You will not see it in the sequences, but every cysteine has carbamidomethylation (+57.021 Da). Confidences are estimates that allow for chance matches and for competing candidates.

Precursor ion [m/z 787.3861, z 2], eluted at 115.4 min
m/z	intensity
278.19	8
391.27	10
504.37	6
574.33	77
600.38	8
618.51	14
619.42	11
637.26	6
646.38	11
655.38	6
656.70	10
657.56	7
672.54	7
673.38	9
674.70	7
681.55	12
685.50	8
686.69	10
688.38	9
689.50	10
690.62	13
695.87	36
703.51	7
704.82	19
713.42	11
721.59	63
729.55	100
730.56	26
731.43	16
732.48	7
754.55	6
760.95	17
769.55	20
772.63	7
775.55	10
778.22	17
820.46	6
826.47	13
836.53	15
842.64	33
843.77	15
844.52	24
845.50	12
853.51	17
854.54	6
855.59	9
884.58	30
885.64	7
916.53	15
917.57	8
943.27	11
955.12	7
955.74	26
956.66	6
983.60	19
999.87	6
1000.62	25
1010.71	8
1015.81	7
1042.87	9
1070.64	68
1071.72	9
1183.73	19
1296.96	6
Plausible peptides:
- YNLIDAYFPGSTGR (confidence 99%)
Modified residues: none; Bond coverage: 7 of 13; Organism: Bacillus subtilis
Fragment ions:
- 278.19: b(2)+
- 391.27: b(3)+
- 504.37: b(4)+
- 574.33: y(6)+
- 619.42: b(5)+
- 672.54: b(6)-H2O+
- 673.38: b(6)-NH3+
- 690.62: b(6)+
- 703.51: y(7)-H2O+
- 721.59: y(7)+
- 836.53: b(7)-NH3+
- 853.51: b(7)+
- 854.54: b(7)+ isotope
- 884.58: y(8)+
- 885.64: y(8)+ isotope
- 955.74: y(9)+
- 956.66: y(9)+ isotope
- 983.60: b(8)-NH3+
- 1000.62: b(8)+
- 1070.64: y(10)+
- 1071.72: y(10)+ isotope
- 1183.73: y(11)+

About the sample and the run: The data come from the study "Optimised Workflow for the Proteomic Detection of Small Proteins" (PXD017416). Species of origin: Bacillus subtilis subsp. subtilis str. 168. Sample details: strain: 168 trp+; material: cells; extract: trypsin digest; method: LTQ Orbitrap Elite, CID. Proteolytic enzyme: trypsin. MS/MS fragmentation: CID. MS2 resolution: low (0.5 m/z tolerance).